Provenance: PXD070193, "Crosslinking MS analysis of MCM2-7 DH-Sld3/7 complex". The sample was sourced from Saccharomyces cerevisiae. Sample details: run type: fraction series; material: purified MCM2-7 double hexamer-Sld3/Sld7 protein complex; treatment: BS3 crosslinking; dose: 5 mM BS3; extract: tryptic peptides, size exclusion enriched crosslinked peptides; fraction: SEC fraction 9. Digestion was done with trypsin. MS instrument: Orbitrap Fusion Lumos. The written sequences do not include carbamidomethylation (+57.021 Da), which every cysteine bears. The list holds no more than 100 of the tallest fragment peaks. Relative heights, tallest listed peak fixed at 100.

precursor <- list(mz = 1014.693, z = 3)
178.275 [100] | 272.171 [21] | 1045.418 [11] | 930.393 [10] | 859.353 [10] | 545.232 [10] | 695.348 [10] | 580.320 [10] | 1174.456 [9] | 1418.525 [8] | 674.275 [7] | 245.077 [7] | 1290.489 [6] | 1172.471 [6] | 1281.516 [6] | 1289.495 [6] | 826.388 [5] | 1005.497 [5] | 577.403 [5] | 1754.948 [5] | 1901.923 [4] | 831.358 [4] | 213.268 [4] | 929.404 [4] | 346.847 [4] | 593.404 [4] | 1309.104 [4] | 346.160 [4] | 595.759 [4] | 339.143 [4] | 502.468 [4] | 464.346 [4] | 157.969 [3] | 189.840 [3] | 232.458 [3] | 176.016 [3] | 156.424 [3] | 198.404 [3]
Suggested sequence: RSEGDEGQADDDEQQDDDM(ox)NGS(ph)S(ph)LPR
Certainty: uncertain, 60%
Peaks accounted for:
- 272.171: y2
- 545.232: b5
- 674.275: b6
- 859.353: b8
- 930.393: b9
- 1045.418: b10
- 831.358: a8